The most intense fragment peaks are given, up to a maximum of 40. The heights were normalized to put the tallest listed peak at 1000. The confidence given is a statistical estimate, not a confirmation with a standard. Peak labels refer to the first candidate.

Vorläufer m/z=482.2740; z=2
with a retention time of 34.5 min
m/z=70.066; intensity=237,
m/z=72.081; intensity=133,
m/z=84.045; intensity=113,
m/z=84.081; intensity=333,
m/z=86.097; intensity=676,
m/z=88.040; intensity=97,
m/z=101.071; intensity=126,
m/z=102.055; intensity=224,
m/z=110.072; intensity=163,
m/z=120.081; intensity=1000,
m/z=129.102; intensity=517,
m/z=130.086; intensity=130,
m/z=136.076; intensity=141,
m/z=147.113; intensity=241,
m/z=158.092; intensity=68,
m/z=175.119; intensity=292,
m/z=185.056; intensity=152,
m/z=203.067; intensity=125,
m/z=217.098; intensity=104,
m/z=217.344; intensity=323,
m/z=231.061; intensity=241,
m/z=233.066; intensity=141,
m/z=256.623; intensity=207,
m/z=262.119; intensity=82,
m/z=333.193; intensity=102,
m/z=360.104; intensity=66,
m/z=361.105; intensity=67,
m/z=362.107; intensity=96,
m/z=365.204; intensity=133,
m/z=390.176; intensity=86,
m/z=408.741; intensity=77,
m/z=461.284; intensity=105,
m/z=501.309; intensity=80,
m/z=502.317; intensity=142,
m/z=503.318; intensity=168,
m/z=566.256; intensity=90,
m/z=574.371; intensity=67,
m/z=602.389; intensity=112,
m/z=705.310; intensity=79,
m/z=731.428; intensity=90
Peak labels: y1 at 147.113, y2 at 333.193, y3 at 461.284, y4 at 574.371, y6^2+ at 408.741, b2 at 262.119, b3 at 390.176, y1-H2O at 129.102, y1-NH3 at 130.086, immonium Q-NH3 at 84.045, immonium K-NH3 at 84.081, immonium L/I at 86.097, immonium Q at 101.071, immonium F at 120.081
Interpretation: FNQLKWK [confident]
Chemical formula: C47H70N12O10
Precursor mass error: -0.4 ppm
Bonds covered: 6 of 6
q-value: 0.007
Taxon: Mus musculus
Measured neutral mass: 962.533 Da

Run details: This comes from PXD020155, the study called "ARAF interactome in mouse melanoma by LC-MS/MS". Sample from Mus musculus. Experimental condition: strain: NRAS-mutated mouse melanoma cells; material: cultured melanoma cells; medium: HAM F-12 with 10% fetal bovine serum; extract: anti-ARAF immunoprecipitation, on-bead tryptic digest. Cleaved with trypsin. Setup: Q Exactive HF-X, HCD.